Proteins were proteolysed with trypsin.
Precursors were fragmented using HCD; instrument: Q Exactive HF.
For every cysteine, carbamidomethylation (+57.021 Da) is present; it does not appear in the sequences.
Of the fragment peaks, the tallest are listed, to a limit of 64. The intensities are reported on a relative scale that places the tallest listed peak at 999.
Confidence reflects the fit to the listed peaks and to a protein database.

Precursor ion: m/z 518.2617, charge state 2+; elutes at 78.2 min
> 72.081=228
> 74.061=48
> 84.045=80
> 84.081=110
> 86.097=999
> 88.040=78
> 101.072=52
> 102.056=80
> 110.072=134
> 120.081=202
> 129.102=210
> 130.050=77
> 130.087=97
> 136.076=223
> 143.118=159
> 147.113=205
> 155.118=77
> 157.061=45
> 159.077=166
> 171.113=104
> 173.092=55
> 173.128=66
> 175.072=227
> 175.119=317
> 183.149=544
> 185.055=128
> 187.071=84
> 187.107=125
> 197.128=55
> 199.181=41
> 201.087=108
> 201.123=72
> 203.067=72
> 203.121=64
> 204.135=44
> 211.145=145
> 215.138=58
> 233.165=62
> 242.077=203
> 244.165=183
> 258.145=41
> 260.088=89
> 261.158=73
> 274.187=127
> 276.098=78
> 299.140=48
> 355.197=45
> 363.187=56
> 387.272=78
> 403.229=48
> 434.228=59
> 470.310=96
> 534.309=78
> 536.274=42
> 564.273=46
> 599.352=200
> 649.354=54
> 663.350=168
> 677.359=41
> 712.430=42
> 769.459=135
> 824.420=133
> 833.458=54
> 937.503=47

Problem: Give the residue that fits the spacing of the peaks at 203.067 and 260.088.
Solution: The observed gap, 57.021, agrees with the residue mass of glycine (G), 57.021.

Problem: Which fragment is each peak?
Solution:
72.081: imm V
84.045: imm E-18
86.097: imm L/I
88.040: a_1
102.056: imm E
175.072: a_2
175.119: y_1
185.055: b_2-18
203.067: b_2
242.077: b_3-18
258.145: int. SGL
260.088: b_3
274.187: y_2
387.272: y_3
470.310: y_4-64
534.309: y_4
599.352: y_5-64
663.350: y_5
769.459: y_7-64
833.458: y_7

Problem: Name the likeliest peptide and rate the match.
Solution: {"DSGLEM(+15.99)IVR": "99%"}

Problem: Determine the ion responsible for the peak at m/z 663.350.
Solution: At m/z 663.350 the ion is y_5, which denotes the last 5 residues (EMIVR), charge 1+.

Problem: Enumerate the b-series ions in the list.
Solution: b2 and b3.

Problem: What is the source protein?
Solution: Uncharacterized protein Y92H12BR.3 (Y92H12BR.3, Q9BPN8, Caenorhabditis elegans), residues 513 to 521.